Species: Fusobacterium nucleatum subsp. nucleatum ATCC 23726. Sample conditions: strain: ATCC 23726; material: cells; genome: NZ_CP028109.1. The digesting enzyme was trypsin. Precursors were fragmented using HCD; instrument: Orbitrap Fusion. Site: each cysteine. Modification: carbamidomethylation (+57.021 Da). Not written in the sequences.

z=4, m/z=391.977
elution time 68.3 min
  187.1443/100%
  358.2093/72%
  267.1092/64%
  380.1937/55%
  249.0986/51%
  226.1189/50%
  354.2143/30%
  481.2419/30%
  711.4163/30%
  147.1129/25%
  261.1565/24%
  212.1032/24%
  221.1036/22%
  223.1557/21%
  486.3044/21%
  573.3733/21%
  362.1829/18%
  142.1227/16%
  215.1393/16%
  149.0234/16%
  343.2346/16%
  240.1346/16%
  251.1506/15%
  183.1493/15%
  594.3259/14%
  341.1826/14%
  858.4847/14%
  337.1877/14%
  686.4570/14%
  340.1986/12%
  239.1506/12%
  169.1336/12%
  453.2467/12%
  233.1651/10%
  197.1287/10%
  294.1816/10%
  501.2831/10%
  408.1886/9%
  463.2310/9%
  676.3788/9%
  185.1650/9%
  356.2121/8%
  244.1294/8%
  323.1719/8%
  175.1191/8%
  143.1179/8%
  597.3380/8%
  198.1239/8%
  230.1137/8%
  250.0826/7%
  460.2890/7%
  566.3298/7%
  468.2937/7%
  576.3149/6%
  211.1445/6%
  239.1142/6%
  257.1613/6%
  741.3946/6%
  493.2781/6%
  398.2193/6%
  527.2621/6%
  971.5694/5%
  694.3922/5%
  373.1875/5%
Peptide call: ITIEHIFPQKPNK
How sure: high, 99%
Formula: C73H117N19O19
Calculated mass: 1563.8773 Da
Share of listed intensity explained: 51%
Bond coverage: 8 of 12
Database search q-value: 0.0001
Protein match: DUF4357 domain-containing protein (HMPREF0397_1328, D5RDP3)
Position in protein: 454-466
Species: Fusobacterium nucleatum
Neutral mass: 1563.879 Da
Labelled peaks: 187.1443 a2; 358.2093 y3; 380.1937 internal IEH; 354.2143 internal PQK; 481.2419 internal TIEH; 711.4163 y6; 147.1129 y1; 261.1565 y2; 486.3044 y4; 362.1829 internal IEH-H2O; 215.1393 b2; 594.3259 b5; 341.1826 y3-NH3; 858.4847 y7; 340.1986 y3-H2O; 197.1287 b2-H2O; 501.2831 internal FPQK; 356.2121 y6++; 244.1294 y2-NH3; 597.3380 y5-NH3; 566.3298 a5; 468.2937 y4-H2O; 576.3149 b5-H2O; 493.2781 internal IEHI; 398.2193 internal HIF; 527.2621 internal EHIF; 971.5694 y8; 694.3922 y6-NH3; 373.1875 internal FPQ